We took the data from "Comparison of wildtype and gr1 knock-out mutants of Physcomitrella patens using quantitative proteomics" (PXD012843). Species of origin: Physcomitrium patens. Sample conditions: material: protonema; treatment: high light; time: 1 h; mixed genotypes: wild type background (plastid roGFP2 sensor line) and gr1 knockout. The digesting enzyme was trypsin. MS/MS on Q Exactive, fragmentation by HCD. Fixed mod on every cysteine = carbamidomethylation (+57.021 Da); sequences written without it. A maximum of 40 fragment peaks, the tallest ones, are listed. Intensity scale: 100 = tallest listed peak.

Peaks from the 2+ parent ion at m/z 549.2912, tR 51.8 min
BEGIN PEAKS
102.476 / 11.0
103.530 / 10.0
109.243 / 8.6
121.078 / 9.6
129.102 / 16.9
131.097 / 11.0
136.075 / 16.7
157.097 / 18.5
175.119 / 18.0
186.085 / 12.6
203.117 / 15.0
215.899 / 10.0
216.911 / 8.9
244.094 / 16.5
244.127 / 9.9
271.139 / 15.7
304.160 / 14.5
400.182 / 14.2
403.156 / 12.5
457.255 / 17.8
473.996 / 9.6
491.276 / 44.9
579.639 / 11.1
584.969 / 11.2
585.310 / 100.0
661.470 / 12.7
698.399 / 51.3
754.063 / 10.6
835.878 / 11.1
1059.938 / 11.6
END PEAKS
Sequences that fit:
- VGNELGAGRPQ | confident, 99%
Elemental formula: C45H76N16O16 | Monoisotopic mass: 1096.5625 Da | Error: +4.8 ppm | Share of listed intensity explained: 48% | Cleavages seen: 6 of 10 | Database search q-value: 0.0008 | Precursor neutral mass: 1096.568 Da | Peptide ends: one end was not made by the enzyme
Identified fragments: 129.10 -> a2; 157.10 -> b2; 244.09 -> int(NE); 244.13 -> y2; 271.14 -> b3; 400.18 -> b4; 457.26 -> y4; 585.31 -> y6; 698.40 -> y7